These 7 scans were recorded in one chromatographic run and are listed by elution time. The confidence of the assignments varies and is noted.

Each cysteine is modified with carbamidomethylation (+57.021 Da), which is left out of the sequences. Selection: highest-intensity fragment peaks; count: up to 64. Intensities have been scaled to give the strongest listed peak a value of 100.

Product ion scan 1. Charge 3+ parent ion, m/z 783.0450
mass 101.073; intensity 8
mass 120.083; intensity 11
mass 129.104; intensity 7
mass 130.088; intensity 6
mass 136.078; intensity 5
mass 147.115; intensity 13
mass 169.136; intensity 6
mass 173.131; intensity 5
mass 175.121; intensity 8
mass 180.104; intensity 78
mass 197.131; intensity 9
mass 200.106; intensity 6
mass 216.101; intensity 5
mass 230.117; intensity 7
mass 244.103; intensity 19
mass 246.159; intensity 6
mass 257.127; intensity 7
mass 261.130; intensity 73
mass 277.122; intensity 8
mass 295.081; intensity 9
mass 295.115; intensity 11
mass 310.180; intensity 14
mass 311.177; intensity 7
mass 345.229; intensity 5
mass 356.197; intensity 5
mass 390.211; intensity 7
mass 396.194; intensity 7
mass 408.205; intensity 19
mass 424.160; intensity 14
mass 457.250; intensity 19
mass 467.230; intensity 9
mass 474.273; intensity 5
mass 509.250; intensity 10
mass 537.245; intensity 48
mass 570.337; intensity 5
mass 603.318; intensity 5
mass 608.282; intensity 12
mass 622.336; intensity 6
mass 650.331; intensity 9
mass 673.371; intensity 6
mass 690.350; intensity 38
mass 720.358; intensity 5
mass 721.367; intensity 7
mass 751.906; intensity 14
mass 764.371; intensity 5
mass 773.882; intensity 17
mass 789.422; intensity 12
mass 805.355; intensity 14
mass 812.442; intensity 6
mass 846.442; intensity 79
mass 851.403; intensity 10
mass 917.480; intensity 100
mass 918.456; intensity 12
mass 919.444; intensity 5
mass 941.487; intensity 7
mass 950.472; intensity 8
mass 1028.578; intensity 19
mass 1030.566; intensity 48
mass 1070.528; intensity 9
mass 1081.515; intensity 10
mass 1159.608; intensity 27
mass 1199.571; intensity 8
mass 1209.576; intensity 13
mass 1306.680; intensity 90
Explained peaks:
147.115	y1 +K
310.180	y2 +Y
457.250	y3 +F
570.337	y4 +I
812.442	y6 +NQ
941.487	y7 +E
1070.528	y8 +E
1199.571	y9 +E
805.355	b6
129.104	y1-H2O
130.088	y1-NH3
101.073	imm. Q
120.083	imm. F
136.078	imm. Y
First choice: MQHFNFLTQEEENQIFYK selected as M+1 [highly likely]
Elemental formula: C107H152N26O32S
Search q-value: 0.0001
Residues the ladder does not order: M1-F6, L7-Q9, N13-Q14

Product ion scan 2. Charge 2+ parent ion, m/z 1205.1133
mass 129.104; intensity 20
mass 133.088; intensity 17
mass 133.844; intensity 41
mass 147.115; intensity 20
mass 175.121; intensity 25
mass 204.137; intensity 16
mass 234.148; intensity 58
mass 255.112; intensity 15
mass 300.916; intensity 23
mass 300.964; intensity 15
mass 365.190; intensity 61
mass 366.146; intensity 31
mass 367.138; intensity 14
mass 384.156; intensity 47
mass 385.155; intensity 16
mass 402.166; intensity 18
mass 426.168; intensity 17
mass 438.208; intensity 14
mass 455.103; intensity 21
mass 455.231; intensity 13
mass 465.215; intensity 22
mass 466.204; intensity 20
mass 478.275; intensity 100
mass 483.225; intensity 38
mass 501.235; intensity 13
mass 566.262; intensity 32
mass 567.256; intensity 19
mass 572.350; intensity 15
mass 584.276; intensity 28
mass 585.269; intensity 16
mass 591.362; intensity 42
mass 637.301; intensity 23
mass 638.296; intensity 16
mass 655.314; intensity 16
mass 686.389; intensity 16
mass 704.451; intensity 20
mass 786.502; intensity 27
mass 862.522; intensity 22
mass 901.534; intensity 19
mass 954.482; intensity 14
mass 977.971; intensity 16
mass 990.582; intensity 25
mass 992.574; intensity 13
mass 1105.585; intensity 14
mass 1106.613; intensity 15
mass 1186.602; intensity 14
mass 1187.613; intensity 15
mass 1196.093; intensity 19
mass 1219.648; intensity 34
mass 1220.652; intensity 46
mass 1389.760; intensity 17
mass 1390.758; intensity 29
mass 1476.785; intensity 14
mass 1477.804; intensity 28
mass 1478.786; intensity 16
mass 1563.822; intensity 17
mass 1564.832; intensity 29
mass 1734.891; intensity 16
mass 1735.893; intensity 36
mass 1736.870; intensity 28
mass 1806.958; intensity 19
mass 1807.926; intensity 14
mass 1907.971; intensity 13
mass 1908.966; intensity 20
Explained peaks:
147.115	y1 +K
234.148	y2 +S
365.190	y3 +M
478.275	y4 +L
591.362	y5 +I
704.451	y6 +L
862.522	y8 +SA
990.582	y10 +GA
1219.648	y12 +ND
1389.760	y14 +GI
1476.785	y15 +S
1563.822	y16 +S
1734.891	y18 +GN
402.166	b4
501.235	b5 +V
129.104	y1-H2O
384.156	b4-H2O
483.225	b5-H2O
584.276	b6-H2O
655.314	b7-H2O
1220.652	y12 13C
1390.758	y14 13C
1564.832	y16 13C
1735.893	y18 13C
First choice: ENGTVTAGNSSGINDGASALILMSK selected as M+2 [more likely than not]; or ENGTVTAGN[Deamidated]SSGINDGASALILMSK selected as M+1 [less likely]
A deamidated peptide is hard to tell from a heavier isotope of the unmodified one.

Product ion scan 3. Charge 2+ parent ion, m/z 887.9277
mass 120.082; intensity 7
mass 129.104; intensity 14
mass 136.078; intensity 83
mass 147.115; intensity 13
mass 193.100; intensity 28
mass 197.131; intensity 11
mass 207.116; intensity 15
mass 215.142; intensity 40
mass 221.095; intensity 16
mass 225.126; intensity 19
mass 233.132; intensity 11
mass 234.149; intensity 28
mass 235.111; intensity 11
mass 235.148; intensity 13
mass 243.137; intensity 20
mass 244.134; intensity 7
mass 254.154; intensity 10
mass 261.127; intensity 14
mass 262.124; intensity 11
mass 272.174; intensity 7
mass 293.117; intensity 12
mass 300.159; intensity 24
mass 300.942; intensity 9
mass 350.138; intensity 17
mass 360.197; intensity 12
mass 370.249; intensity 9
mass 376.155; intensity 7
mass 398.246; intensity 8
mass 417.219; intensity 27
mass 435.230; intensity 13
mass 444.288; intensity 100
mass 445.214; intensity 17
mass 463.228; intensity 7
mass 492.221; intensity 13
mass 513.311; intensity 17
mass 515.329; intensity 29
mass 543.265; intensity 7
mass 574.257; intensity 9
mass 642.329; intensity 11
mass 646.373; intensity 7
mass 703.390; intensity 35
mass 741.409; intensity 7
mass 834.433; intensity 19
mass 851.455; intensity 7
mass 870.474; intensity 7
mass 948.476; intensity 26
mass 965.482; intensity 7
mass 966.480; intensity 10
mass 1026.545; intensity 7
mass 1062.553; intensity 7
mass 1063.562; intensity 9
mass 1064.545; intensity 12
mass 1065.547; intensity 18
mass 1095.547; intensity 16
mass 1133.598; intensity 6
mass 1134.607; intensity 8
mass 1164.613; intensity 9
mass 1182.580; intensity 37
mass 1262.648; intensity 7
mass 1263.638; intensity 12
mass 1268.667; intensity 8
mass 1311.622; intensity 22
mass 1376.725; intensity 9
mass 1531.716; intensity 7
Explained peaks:
147.115	y1 +K
234.149	y2 +S
444.288	y4 +PL
515.329	y5 +A
646.373	y6 +M
703.390	y7 +G
834.433	y8 +M
948.476	y9 +N
1095.547	y10 +F
1182.580	y11 +S
1311.622	y12 +E
1531.716	y14 +GY
243.137	b2 +EL
300.159	b3 +G
463.228	b4 +Y
129.104	y1-H2O
225.126	b2-H2O
445.214	b4-H2O
574.257	b5-H2O
215.142	a2
435.230	a4
193.100	internal GY-CO
207.116	internal SF-CO
221.095	internal GY
235.111	internal SF
262.124	internal FN
293.117	internal YE
350.138	internal GYE
120.082	imm. F
136.078	imm. Y
First choice: ELGYESFNMGMAPLSK selected as M+1 [almost certain]
Elemental formula: C78H120N18O25S2
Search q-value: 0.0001
Residues the ladder does not order: E1-L2, P13-L14

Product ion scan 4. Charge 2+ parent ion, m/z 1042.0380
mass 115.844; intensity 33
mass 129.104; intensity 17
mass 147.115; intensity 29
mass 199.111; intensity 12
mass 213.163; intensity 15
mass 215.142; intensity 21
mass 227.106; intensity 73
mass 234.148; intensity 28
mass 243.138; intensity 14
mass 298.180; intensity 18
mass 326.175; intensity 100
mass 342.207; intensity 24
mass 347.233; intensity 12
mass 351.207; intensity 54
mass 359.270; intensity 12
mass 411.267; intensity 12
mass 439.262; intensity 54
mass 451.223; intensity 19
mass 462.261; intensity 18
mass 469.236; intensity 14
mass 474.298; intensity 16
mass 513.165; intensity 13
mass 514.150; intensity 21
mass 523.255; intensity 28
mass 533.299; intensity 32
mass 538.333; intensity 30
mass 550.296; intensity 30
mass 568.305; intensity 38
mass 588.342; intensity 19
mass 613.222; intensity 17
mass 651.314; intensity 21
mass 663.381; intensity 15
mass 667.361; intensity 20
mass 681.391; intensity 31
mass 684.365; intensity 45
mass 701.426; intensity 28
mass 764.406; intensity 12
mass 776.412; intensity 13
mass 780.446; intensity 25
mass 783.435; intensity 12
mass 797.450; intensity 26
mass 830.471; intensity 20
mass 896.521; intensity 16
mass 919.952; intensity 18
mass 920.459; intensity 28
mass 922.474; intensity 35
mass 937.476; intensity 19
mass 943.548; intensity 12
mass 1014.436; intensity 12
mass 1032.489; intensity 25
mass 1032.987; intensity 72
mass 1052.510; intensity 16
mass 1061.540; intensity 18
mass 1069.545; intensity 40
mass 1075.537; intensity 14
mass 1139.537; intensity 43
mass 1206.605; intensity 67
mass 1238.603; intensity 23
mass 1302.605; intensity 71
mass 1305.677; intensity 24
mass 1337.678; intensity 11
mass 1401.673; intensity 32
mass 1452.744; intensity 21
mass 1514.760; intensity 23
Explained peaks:
147.115	y1 +K
234.148	y2 +S
347.233	y3 +I
462.261	y4 +D
533.299	y5 +A
937.476	y9
1052.510	y10 +D
1139.537	y11 +S
1302.605	y12 +Y
1401.673	y13 +V
1514.760	y14 +L
920.459	y17 2+ +PEV
243.138	b2 +EL
469.236	b4 +PE
568.305	b5 +V
681.391	b6 +L
129.104	y1-H2O
1075.537	y11-CH4SO
1238.603	y12-CH4SO
1337.678	y13-CH4SO
451.223	b4-H2O
550.296	b5-H2O
663.381	b6-H2O
215.142	a2
326.175	internal PEV
342.207	internal EVL
439.262	internal LPEV
538.333	internal PEVLV
First choice: ELPEVLVYSDGM[Oxidation]TVADISK selected as M+1 [more likely than not]; or ELPEVLVYSDGM[Oxidation]TVADLSK selected as M+1 [less likely]
Mass alone cannot separate the I and L versions.

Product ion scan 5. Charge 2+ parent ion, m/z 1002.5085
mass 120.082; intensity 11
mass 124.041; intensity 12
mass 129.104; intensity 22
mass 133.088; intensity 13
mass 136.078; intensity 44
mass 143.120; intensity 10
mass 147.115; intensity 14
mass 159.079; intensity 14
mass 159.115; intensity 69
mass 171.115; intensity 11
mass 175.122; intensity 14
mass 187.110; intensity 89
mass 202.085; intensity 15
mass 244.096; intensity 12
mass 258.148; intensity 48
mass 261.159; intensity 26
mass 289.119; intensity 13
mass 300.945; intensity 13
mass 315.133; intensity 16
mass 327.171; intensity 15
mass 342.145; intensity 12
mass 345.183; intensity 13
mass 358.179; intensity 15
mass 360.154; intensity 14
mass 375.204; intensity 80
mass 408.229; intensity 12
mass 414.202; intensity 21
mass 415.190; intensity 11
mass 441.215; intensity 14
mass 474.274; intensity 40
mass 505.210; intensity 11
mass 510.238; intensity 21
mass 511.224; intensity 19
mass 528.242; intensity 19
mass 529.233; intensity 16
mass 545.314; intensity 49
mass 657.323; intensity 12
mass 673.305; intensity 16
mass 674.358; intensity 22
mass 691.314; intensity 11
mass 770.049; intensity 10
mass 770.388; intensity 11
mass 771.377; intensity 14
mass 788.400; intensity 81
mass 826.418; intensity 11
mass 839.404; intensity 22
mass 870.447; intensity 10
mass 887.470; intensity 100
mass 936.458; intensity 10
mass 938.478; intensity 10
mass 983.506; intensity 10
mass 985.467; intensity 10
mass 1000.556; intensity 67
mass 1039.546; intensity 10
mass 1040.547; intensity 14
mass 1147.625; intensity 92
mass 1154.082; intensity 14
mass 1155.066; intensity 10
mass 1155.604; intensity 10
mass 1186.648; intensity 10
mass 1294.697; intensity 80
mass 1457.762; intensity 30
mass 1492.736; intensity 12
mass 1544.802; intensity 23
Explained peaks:
147.115	y1 +K
261.159	y2 +N
375.204	y3 +N
474.274	y4 +V
545.314	y5 +A
674.358	y6 +E
788.400	y7 +N
887.470	y8 +V
1000.556	y9 +I
1147.625	y10 +F
1294.697	y11 +F
1457.762	y12 +Y
1544.802	y13 +S
187.110	b2 +SV
258.148	b3 +A
345.183	b4 +S
129.104	y1-H2O
358.179	y3-NH3
657.323	y6-NH3
770.388	y7-H2O
771.377	y7-NH3
870.447	y8-NH3
327.171	b4-H2O
441.215	b5-H2O
529.233	b6-NH3
691.314	b7-H2O
159.115	a2
143.120	internal VA-CO
159.079	internal AS
171.115	internal VA
202.085	internal SN
244.096	internal NE
289.119	internal SNS
315.133	internal NEA
360.154	internal ASNS
414.202	internal VNEA
120.082	imm. F
136.078	imm. Y
First choice: SVASNSYFFIVNEAVNNK selected as M+1 [almost certain]
Elemental formula: C90H135N23O29
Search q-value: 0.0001
Residues the ladder does not order: S1-V2

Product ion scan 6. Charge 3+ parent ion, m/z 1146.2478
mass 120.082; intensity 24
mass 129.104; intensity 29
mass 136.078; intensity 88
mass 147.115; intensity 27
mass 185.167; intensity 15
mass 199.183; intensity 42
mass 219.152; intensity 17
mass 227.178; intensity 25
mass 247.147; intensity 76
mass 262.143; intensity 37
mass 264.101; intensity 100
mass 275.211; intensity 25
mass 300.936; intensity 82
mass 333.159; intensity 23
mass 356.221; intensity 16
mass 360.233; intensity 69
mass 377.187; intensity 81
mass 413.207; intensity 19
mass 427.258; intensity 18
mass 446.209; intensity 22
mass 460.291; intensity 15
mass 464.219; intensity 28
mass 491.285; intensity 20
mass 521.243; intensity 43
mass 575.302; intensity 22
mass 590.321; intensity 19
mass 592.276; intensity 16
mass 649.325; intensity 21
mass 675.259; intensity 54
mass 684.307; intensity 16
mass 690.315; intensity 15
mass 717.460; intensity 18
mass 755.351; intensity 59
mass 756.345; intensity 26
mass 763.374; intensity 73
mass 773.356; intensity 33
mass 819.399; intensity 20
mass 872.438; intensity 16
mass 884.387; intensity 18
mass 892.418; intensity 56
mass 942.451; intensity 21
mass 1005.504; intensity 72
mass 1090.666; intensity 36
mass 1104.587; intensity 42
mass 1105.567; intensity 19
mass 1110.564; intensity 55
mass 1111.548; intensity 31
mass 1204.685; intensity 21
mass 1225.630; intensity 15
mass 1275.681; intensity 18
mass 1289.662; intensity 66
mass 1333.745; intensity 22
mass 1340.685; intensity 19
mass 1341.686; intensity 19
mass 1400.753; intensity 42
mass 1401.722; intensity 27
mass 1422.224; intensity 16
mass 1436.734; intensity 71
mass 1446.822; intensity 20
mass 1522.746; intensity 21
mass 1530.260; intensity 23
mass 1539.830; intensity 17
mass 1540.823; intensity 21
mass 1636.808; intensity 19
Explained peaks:
147.115	y1 +K
262.143	y2 +D
575.302	y5 +DVV
763.374	y7 +GM
892.418	y8 +E
1005.504	y9 +I
1104.587	y10 +V
1289.662	y12 +GQ
1436.734	y13 +F
227.178	b2 +II
356.221	b3 +E
427.258	b4 +A
590.321	b5 +Y
1110.564	b10
1522.746	b14
1636.808	b16 +GG
129.104	y1-H2O
942.451	b18-NH3 2+
1422.224	b27-H2O 2+
199.183	a2
333.159	internal FGQ
413.207	internal PSLD
464.219	internal YKN[Deamidated]G
120.082	imm. F
136.078	imm. Y
First choice: IIEAYKN[Deamidated]GGYPSLDGGYTVFGQVIEGMDVVDK selected as M+1 [highly likely]
Elemental formula: C155H235N35O51S
Residues the ladder does not order: K6-Y10, P11-D14, Y17-V19, G21-Q22, G26-M27, D28-V30

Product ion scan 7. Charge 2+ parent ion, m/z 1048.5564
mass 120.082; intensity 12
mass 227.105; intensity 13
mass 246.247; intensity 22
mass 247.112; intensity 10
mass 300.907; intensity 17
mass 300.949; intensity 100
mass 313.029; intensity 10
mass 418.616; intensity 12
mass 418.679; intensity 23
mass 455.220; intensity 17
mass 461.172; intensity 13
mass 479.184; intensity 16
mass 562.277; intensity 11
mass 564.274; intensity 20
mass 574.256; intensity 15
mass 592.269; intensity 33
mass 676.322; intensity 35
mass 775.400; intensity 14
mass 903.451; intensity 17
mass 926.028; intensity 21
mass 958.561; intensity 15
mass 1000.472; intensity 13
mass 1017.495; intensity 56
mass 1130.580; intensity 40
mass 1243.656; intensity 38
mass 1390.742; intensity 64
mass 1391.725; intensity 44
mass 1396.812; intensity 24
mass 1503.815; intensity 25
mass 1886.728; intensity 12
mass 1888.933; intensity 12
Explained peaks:
562.277	y4
676.322	y5 +N
775.400	y6 +V
903.451	y7 +Q
1017.495	y8 +N
1130.580	y9 +I
1243.656	y10 +L
1390.742	y11 +F
1503.815	y12 +I
479.184	b4
592.269	b5 +L
1000.472	y8-NH3
461.172	b4-H2O
574.256	b5-H2O
564.274	a5
120.082	imm. F
First choice: EYADLIFLINQVNSWNR selected as M+1 [almost certain]
Elemental formula: C96H143N25O28
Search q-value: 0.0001
Residues the ladder does not order: E1-D4, S14-R17

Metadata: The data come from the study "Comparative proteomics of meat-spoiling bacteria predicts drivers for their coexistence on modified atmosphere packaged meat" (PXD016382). Conditions of this sample: material: bacterial cells; medium: meat simulation medium; time: exponential growth phase. Cleaved with trypsin. Instrument and fragmentation method: Q Exactive HF-X, HCD.